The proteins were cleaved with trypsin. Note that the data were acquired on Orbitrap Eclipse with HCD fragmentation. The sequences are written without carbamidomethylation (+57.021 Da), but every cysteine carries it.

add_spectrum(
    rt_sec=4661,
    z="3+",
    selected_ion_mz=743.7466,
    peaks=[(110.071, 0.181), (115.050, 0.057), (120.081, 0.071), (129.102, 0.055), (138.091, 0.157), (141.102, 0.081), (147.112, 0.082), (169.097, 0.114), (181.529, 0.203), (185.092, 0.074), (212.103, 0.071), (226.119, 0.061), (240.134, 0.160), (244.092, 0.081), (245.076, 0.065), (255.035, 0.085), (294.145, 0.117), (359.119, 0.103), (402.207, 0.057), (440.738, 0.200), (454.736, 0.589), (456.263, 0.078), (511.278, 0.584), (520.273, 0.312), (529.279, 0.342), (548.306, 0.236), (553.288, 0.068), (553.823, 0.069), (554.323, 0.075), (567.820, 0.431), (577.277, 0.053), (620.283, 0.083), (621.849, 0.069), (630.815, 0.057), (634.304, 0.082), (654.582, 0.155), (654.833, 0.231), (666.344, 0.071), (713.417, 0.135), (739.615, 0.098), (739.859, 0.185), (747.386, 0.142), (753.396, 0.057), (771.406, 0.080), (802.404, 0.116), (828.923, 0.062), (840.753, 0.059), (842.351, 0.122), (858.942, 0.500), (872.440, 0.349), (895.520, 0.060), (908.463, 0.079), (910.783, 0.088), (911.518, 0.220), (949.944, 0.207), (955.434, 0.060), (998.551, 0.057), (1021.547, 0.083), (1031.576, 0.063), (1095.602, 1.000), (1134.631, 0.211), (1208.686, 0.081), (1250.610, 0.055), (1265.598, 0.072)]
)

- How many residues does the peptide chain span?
  21 residues.

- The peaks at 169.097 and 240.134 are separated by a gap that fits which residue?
  The spacing comes out at 71.037. That corresponds to alanine (A), residue mass 71.037.

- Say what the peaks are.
  y1+ +K 147.112; y6+ 713.417; y8+ +PT 911.518; y8++ 456.263; y9+ +S 998.551; y10+ +P 1095.602; y10++ 548.306; y11+ +L 1208.686; b2+ +PA 169.097; b3+ +A 240.134; b8+ 771.406; b9+ +H 908.463; b9++ 454.736; b10+ +L 1021.547; b10++ 511.278; b11+ +L 1134.631; b11++ 567.820; y1-H2O+ 129.102; b8-H2O+ 753.396; a2+ 141.102; int(PS) 185.092; int(PN) 212.103; imm(H) 110.071

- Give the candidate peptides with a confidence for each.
  PAALM(ox)ASLHLLPSPTPNLEIK (0.99)

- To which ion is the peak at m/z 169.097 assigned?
  Peak at m/z 169.097, assigned b2+: the first 2 residues (PA), charge 1+.